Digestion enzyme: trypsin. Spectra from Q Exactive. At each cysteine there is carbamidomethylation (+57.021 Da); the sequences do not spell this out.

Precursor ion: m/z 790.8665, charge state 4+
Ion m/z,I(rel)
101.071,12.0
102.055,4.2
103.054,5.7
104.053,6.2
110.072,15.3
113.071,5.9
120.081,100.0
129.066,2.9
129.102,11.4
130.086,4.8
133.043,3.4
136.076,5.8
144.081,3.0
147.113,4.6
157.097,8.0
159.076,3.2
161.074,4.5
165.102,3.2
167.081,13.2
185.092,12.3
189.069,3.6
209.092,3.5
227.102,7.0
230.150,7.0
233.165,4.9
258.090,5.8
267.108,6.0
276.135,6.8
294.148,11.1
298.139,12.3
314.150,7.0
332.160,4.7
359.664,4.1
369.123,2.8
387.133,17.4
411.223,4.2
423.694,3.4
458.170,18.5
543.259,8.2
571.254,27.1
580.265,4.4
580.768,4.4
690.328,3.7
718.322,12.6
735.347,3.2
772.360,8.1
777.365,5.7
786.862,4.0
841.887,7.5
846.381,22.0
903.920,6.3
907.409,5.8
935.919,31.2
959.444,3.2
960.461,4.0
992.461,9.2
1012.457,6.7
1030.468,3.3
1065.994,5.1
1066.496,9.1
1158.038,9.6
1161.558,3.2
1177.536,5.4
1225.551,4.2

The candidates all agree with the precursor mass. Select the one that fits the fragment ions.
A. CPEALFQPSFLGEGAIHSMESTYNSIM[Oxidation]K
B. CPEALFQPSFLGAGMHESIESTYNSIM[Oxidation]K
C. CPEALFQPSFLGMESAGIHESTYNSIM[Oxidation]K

C, sequence CPEALFQPSFLGMESAGIHESTYNSIM[Oxidation]K.

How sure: 0.98
Interpreted peaks:
y1	147.113
y2	294.148
y8	959.444
y10	1225.551
y14^2	777.365
y15^2	841.887
y16^2	907.409
y17^2	935.919
y18^2	992.461
y19^2	1065.994
y21^2	1158.038
y21^3	772.360
b2	258.090
b3	387.133
b4	458.170
b5	571.254
b6	718.322
b7	846.381
b9	1030.468
b10	1177.536
y1-H2O	129.102
y1-NH3	130.086
y2-CH4SO	230.150
y10-CH4SO	1161.558
y17-CH4SO^2	903.920
y18-CH4SO^2	960.461
b3-H2O	369.123
b9-H2O	1012.457
a1	133.043
a5	543.259
a6	690.328
AG internal	129.066
PS-CO internal	157.097
SA internal	159.076
GM-CO internal	161.074
PS-H2O internal	167.081
PS internal	185.092
GM internal	189.069
PE-H2O internal	209.092
PE internal	227.102
HE internal	267.108
FQ internal	276.135
PEA internal	298.139
PSF-H2O internal	314.150
PSF internal	332.160
PEAL internal	411.223
immonium Q	101.071
immonium E	102.055
immonium M	104.053
immonium H	110.072
immonium F	120.081
immonium Y	136.076
y19^2+i	1066.496